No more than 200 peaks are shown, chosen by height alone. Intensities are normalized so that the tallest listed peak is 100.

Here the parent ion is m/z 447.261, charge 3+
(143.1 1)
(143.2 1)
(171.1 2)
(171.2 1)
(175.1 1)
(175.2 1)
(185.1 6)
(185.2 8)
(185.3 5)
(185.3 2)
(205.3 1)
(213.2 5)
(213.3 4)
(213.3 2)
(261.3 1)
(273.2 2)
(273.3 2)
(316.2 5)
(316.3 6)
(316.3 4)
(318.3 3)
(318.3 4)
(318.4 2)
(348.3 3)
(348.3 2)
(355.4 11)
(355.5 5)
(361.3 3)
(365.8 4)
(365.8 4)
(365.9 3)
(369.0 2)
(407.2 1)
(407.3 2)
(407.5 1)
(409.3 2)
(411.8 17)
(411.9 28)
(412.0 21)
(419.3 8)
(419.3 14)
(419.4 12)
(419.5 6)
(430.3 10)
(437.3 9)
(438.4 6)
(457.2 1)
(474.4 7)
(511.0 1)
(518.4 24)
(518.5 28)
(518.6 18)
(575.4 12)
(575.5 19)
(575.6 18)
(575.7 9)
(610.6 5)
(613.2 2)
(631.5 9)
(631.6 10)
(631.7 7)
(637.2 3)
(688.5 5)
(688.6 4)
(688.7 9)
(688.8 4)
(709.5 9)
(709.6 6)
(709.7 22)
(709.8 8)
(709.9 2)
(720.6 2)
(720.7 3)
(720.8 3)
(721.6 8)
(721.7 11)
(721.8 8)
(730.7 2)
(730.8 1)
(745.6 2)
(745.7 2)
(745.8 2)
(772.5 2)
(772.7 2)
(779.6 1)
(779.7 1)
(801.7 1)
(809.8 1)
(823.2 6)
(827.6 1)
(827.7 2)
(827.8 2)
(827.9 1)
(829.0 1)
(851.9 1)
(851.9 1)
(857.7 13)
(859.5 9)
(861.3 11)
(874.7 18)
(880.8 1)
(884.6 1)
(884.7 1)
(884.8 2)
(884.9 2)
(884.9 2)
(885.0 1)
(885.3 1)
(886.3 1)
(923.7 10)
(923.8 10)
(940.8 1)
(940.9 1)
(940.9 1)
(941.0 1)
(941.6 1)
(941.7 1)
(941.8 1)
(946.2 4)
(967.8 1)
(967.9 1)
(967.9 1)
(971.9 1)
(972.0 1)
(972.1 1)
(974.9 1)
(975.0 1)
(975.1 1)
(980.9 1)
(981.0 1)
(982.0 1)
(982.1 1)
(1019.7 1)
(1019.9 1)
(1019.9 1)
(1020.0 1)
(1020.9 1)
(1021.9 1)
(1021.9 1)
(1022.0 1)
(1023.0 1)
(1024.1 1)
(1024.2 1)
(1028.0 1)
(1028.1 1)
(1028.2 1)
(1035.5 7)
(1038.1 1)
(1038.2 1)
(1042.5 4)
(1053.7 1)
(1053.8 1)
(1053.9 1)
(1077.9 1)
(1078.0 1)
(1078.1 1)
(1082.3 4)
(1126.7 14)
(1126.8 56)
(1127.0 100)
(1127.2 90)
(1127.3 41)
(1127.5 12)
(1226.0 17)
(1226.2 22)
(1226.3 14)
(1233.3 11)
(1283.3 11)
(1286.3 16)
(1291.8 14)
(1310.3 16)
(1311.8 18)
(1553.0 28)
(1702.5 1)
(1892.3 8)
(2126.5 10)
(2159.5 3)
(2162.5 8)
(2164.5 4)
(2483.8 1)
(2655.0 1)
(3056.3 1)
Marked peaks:
518.5 → y5
631.6 → y6
365.8 → y7 2+
610.6 → b6
709.7 → b7
355.4 → b7 2+
411.9 → b8 2+
575.5 → y11-H2O 2+
Top candidate: TARPAIVLGQEGK [moderate]
Neutral mass: 1338.761 Da

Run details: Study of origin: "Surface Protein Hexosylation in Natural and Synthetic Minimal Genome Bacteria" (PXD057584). Species in the dataset: Mycoplasmoides genitalium G37 and Mycoplasma mycoides subsp. capri str. GM12. Experimental condition: strain: JCVI-Syn3A; material: membrane-enriched cell fraction; genotype: synthetic minimal genome; medium: SP4 medium with 3 mg/mL maltose; time: stationary phase; extract: trypsin/Lys-C digest, C18 cleanup. Protein digestion was performed with trypsin. Instrument: LTQ Orbitrap Velos Pro. Low-resolution MS/MS; allow 0.5 m/z on fragment masses.